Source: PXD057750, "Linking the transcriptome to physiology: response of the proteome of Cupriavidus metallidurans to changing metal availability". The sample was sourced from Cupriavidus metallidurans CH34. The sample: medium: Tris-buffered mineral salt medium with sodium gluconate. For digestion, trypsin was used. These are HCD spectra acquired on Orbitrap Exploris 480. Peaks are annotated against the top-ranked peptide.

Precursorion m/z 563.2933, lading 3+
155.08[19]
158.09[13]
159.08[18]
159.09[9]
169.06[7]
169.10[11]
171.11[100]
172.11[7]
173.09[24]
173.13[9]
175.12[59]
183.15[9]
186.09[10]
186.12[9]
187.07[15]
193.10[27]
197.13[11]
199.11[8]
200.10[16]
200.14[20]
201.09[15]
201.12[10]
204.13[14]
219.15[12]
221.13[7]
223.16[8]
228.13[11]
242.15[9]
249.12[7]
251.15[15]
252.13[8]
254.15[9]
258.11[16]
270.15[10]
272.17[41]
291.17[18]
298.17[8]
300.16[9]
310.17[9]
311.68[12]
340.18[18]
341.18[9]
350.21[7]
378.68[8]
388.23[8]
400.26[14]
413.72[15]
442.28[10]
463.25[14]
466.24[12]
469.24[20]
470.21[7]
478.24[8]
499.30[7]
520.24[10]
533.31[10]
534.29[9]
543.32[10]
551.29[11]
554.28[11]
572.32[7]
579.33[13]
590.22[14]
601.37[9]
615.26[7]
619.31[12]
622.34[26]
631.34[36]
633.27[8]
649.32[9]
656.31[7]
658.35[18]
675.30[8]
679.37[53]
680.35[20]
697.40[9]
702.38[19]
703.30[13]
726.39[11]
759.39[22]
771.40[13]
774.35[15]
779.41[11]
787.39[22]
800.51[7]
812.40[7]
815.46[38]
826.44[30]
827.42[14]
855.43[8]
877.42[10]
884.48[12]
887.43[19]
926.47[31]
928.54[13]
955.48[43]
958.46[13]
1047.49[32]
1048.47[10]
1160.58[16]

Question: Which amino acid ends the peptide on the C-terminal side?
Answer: Lysine, symbol K.

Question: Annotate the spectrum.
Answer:
204.13  y2 +GK
291.17  y3 +S
463.25  y5 +TA
534.29  y6 +A
631.34  y7 +P
702.38  y8 +A
815.46  y9 +L
928.54  y10 +I
533.31  y11^2 +H
658.35  y13^2 +YS
759.39  y15^2 +SD
171.11  b2 +VA
186.12  y2-18
173.09  y4-17^2
252.13  PAT-18 internal
270.15  PAT internal
341.18  APAT internal

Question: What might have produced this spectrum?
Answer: {"VASDYSHILAPATASGK": "very high"}

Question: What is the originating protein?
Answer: Electron transfer flavoprotein subunit alpha (etfA, Q1LQF2), residues 80 to 96.

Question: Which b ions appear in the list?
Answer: b2.

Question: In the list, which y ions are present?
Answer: y2, y3, y5, y6, y7, y8, y9, y10, y11, y13 and y15.

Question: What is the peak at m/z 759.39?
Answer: Peak at m/z 759.39, assigned y15^2: the last 15 residues (SDYSHILAPATASGK), charge 2+.